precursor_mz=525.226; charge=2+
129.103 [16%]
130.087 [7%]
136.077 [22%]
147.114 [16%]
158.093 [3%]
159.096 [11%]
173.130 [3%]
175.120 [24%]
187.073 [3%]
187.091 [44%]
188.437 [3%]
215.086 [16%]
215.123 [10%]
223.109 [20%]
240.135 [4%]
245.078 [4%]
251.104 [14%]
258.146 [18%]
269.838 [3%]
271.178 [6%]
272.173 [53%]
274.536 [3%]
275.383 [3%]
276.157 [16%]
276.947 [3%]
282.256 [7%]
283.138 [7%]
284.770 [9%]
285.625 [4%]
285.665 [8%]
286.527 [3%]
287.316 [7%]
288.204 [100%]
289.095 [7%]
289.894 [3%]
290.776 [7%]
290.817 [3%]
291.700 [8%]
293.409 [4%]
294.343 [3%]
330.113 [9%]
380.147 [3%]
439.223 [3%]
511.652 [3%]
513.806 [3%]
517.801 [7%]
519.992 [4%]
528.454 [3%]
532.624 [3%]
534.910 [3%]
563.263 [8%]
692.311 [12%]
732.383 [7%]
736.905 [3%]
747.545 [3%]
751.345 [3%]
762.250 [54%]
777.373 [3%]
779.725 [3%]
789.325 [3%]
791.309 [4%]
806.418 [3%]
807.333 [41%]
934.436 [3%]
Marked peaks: no ion series assigned
Candidate peptides: no reliable match

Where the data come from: The sample was prepared from Arabidopsis thaliana. The sample: strain: Col-0; genotype: wild type; material: seedlings (cotyledons); treatment: lincomycin; time: 6 days after sowing; extract: soluble protein fraction. The sample was digested using trypsin. Note that the instrument was Q Exactive.